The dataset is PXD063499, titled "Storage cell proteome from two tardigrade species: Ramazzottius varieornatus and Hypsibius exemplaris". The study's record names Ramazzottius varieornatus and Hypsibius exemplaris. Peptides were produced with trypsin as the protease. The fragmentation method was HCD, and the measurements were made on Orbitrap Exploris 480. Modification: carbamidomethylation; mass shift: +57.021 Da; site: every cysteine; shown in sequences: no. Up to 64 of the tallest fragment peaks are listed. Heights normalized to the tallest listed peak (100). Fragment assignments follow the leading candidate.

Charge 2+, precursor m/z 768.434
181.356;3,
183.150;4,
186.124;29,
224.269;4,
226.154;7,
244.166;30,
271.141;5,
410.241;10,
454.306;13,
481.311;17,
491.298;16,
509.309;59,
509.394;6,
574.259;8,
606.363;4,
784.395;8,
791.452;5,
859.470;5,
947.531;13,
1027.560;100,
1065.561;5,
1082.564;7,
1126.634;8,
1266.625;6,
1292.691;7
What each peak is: 186.124 int. GK, 226.154 y2-H2O, 244.166 y2, 410.241 b4, 454.306 y4, 481.311 a5, 491.298 b5-H2O, 509.309 b5, 574.259 int. PANYQ, 606.363 b6, 859.470 y7, 1027.560 y9, 1082.564 b10, 1126.634 y10, 1292.691 b12
First choice: (-17.03)-QLGKVPANYQPLPK [0.99]
Chemical formula: C72H114N18O19
Monoisotopic mass: 1534.8508 Da
Bonds covered: 6 of 13
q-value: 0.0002
Source protein: Uncharacterized protein (RvY_15624-1, A0A1D1VWR4)
Taxon: Ramazzottius varieornatus
Observed mass: 1534.853 Da